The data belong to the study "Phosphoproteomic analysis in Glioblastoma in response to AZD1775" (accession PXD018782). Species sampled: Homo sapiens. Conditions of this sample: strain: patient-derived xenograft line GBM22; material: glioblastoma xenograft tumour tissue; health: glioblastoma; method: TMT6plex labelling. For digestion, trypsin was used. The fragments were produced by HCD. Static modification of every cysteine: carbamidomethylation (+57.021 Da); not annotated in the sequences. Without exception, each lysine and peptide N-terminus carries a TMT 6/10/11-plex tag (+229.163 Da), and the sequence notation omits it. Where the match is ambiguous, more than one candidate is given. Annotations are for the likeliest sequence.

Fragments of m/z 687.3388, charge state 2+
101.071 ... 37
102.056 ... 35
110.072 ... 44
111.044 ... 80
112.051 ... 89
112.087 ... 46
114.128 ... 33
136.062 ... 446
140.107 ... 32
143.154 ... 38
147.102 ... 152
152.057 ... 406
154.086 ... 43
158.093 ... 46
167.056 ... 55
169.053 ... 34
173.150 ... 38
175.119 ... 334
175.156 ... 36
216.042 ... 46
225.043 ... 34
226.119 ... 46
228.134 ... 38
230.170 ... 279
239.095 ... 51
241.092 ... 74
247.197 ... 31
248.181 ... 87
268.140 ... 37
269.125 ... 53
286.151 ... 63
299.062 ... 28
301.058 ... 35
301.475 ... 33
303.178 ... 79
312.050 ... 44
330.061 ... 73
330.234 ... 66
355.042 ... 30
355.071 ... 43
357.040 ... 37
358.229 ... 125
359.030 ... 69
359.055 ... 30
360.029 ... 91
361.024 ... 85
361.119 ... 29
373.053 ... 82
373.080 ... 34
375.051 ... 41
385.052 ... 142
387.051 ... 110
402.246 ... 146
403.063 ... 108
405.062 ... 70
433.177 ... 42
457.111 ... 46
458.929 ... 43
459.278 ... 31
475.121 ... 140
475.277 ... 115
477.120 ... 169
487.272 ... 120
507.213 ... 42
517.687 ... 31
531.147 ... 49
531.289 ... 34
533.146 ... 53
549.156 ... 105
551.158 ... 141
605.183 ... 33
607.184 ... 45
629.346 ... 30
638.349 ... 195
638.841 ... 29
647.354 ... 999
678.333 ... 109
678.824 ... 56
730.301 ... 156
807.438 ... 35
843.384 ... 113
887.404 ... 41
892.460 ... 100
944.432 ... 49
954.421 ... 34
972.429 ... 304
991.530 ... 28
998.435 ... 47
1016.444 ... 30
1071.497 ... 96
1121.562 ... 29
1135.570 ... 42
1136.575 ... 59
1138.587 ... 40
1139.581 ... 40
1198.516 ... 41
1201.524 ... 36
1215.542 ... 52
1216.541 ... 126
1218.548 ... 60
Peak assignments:
* 101.071 = Imm-Q
* 102.056 = Imm-E
* 112.087 = Imm-R-NH3
* 158.093 = y(1)-NH3
* 175.119 = y(1)
* 216.042 = Imm-Y(ph)
* 230.170 = tag ion
* 286.151 = y(2)-NH3
* 303.178 = y(2)
* 330.234 = a(1)
* 358.229 = b(1)
* 402.246 = y(3)
* 459.278 = a(2)
* 487.272 = b(2)
* 531.289 = y(4)
* 638.349 = p-H3PO4^2+
* 678.333 = p-H2O^2+
* 678.824 = p-NH3^2+
* 730.301 = b(3)
* 843.384 = b(4)
* 887.404 = y(6)
* 944.432 = a(5)
* 954.421 = b(5)-H2O
* 972.429 = b(5)
* 998.435 = y(7)-H2O
* 1016.444 = y(7)
* 1071.497 = b(6)
Leading candidate: QEY(ph)LEVQR
Reliability: firm
PTMs: phosphorylation on Y3; Calculated mass: 1372.6591 Da; Mass error: +2.9 ppm; Intensity explained: 31%; Bonds covered: 7 of 7; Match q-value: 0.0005; Order taken from the database: none